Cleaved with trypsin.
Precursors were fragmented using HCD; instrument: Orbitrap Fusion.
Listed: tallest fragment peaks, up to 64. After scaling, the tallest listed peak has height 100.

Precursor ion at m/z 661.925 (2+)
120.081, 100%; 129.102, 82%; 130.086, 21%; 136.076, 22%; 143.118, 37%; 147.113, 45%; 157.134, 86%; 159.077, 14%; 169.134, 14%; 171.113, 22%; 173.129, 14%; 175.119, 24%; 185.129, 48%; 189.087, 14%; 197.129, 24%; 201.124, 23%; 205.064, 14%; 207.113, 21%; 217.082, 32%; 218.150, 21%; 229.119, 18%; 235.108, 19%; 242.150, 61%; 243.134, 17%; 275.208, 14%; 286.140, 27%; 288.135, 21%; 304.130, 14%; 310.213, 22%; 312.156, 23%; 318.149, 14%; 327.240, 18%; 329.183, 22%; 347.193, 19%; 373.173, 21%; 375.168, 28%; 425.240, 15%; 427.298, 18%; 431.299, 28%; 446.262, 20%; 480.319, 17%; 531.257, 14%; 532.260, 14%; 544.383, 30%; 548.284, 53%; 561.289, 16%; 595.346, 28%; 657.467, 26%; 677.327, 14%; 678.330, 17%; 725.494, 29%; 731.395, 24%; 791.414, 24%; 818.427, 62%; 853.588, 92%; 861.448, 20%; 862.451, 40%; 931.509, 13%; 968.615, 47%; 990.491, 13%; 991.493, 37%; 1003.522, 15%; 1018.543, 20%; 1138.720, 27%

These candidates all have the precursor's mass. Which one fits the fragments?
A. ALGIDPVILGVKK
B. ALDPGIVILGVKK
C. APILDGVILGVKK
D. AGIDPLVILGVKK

Pick A, ALGIDPVILGVKK.

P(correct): 0.99
What each peak is:
129.102 → y1-H2O
130.086 → y1-NH3
147.113 → y1
157.134 → a2
185.129 → b2
242.150 → b3
275.208 → y2
286.140 → internal GID
310.213 → internal PVI
312.156 → internal DPV
425.240 → internal IDPV
427.298 → y8 2+
431.299 → y4
480.319 → internal PVILG
544.383 → y5
657.467 → y6
853.588 → y8
968.615 → y9
1138.720 → y11
Likely interfering peptide: TDIEALEPFER (2+, m/z 660.33): y1 175.119, b2 217.082, y4 548.284, y5 677.327, y7 861.448, y8 990.491